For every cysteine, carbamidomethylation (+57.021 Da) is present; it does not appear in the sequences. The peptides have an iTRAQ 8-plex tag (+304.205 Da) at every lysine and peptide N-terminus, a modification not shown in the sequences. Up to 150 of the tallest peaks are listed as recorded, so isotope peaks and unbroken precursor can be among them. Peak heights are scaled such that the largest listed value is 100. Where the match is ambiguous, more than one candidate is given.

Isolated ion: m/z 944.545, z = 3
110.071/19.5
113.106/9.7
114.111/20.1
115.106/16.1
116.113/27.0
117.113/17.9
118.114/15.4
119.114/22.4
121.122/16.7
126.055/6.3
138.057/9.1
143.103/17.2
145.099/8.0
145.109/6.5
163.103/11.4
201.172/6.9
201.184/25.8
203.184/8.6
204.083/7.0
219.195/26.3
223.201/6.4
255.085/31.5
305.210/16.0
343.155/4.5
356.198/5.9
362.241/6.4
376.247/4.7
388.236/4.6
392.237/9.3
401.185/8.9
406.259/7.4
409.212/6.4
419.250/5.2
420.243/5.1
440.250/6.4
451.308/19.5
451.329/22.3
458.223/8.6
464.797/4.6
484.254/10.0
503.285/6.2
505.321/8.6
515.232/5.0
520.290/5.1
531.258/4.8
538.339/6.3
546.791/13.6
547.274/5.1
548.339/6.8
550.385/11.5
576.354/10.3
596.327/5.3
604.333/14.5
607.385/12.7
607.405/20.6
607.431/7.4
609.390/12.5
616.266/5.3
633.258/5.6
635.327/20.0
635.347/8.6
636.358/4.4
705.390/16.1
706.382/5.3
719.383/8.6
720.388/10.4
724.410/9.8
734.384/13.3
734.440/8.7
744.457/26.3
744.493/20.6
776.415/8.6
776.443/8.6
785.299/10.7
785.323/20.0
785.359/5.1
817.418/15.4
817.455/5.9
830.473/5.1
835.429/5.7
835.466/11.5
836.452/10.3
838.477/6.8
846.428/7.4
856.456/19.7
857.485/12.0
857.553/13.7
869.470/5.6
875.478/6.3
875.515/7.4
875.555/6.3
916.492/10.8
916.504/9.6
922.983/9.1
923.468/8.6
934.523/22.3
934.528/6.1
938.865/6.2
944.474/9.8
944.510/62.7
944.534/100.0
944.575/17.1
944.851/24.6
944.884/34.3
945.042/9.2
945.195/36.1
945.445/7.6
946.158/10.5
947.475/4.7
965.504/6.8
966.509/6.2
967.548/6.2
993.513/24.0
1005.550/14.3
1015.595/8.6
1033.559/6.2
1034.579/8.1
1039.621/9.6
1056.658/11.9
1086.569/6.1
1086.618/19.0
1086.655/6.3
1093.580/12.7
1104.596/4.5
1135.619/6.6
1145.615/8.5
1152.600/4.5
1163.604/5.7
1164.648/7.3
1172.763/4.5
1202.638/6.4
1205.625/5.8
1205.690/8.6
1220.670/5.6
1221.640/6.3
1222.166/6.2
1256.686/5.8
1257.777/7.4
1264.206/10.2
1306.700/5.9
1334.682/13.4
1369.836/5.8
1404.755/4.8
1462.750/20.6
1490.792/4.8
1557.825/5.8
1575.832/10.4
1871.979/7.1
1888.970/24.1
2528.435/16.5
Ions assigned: 110.071: immonium H; 113.106: reporter ion; 114.111: reporter ion; 115.106: reporter ion; 116.113: reporter ion; 117.113: reporter ion; 118.114: reporter ion; 119.114: reporter ion; 121.122: reporter ion; 305.210: cleaved tag; 392.237: b1; 464.797: y6++; 550.385: y2; 607.405: y3; 635.327: b4; 734.384: b5; 744.457: y4; 817.418: b6-H2O; 835.429: b6; 857.553: y5; 916.504: b7-H2O; 934.523: b7; 938.865: precursor-NH3+++; 944.534: precursor+++; 1005.550: b8; 1039.621: y7-NH3; 1056.658: y7; 1104.596: b20-NH3++; 1135.619: a10; 1145.615: b10-H2O; 1163.604: b10; 1202.638: b11-H2O; 1220.670: y22++; 1334.682: b12; 1369.836: y10; 1462.750: b13; 1557.825: b14-H2O; 1575.832: b14
Sequence: SGADVTVASAGNQLTVQALHGVK (99%)
Chemical formula: C108[13C]14H207N35[15N]2O39
Calculated monoisotopic mass: 2830.5762 Da
Backbone bonds with an ion: 16 of 22
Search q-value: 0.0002
Precursor neutral mass: 2830.613 Da
Residues the ladder does not order: G2-D4, S9-A10, G11-N12, T15-V16, V22-K23

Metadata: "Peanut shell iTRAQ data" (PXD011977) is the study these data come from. Sample organism: Arachis hypogaea. enzyme=trypsin. Recorded on TripleTOF 5600.